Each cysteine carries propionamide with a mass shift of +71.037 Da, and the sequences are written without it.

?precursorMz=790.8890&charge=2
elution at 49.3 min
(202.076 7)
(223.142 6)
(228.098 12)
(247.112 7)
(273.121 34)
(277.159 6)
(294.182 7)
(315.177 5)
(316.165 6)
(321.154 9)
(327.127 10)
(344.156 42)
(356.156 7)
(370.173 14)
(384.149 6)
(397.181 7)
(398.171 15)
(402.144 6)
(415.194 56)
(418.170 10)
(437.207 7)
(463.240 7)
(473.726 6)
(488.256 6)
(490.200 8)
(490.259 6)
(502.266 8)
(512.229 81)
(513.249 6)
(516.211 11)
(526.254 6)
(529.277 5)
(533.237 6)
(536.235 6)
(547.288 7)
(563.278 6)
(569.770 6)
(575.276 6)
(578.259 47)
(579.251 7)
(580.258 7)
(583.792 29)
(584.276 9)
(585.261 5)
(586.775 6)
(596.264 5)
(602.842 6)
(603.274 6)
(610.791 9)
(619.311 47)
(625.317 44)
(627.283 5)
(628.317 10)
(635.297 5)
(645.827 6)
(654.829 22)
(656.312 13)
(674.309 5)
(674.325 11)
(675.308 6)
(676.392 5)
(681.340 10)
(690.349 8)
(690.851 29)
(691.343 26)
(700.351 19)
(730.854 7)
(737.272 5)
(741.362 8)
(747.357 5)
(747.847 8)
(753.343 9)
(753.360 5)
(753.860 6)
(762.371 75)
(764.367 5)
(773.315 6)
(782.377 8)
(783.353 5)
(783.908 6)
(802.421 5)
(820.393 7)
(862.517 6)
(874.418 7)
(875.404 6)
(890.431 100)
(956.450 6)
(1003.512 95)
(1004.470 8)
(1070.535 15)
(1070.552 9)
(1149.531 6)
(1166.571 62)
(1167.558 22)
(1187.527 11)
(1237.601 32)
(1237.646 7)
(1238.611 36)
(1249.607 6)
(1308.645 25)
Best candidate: SNAAAYLQHLCYR 99%
Mass error: +4.4 ppm
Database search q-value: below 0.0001
Taxon: Homo sapiens
Order not shown by the fragments: C11-R13
Fragment ions:
- b3, 273.121
- y2-NH3, 321.154
- b4-NH3, 327.127
- b4, 344.156
- b5-H2O, 397.181
- b5-NH3, 398.171
- b5, 415.194
- y6-NH3++, 437.207
- y7++, 502.266
- y3, 512.229
- y8-NH3++, 575.276
- b6, 578.259
- y8++, 583.792
- y9-NH3++, 610.791
- y9++, 619.311
- y4, 625.317
- y10++, 654.829
- b7-NH3, 674.309
- y11++, 690.349
- b7, 691.343
- y12++, 747.357
- y5, 762.371
- parent-NH3++, 782.377
- y6, 890.431
- b9, 956.450
- y7, 1003.512
- y8, 1166.571
- y9, 1237.601
- y9 isotope, 1238.611
- y10, 1308.645

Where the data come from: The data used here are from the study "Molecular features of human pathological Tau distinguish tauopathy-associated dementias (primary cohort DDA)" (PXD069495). This sample is of Homo sapiens origin. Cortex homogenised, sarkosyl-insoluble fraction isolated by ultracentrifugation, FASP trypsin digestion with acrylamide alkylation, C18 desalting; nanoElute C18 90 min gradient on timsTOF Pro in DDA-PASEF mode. Recorded for this sample: material: cerebral cortex; clinical group: chronic traumatic encephalopathy; extract: sarkosyl-insoluble fraction. enzyme=trypsin. The instrument in this experiment was timsTOF Pro.